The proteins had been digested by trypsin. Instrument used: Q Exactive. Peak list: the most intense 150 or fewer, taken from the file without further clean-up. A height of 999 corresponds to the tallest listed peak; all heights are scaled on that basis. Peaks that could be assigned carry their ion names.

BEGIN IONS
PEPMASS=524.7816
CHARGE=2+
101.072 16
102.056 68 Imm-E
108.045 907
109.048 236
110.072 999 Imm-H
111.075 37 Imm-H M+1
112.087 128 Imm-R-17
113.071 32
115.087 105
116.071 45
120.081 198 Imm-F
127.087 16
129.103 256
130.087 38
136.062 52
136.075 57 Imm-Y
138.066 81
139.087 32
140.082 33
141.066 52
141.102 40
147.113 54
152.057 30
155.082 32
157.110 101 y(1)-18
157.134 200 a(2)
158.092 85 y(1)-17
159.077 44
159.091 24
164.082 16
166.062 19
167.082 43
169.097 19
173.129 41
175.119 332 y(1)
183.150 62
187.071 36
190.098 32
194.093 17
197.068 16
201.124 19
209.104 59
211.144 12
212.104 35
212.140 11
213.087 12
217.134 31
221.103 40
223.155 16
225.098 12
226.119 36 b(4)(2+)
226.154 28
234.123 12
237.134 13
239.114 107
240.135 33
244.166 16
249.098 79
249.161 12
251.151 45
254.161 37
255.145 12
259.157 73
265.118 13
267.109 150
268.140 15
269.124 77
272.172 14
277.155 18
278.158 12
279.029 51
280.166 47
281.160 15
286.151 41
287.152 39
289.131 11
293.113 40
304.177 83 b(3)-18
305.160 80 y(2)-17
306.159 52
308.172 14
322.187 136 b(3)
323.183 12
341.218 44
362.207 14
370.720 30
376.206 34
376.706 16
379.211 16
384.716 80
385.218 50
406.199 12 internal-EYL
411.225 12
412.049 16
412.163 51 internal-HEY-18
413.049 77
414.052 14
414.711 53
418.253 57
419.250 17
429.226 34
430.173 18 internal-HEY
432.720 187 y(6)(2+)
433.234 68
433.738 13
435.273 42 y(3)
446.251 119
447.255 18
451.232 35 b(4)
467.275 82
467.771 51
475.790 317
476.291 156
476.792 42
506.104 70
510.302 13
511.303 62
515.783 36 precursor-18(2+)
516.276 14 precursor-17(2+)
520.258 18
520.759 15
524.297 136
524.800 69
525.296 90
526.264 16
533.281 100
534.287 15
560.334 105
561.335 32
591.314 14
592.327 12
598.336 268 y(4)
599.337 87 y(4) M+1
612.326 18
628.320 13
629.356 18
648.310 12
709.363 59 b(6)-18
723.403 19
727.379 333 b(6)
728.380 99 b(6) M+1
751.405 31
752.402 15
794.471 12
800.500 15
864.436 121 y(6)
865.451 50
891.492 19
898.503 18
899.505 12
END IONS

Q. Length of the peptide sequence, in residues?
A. 8 amino acid residues.

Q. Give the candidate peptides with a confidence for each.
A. AIHEYLFR
Estimated confidence: confident, 99%
Alternative assignments: -

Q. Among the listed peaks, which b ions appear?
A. b3, b4 and b6.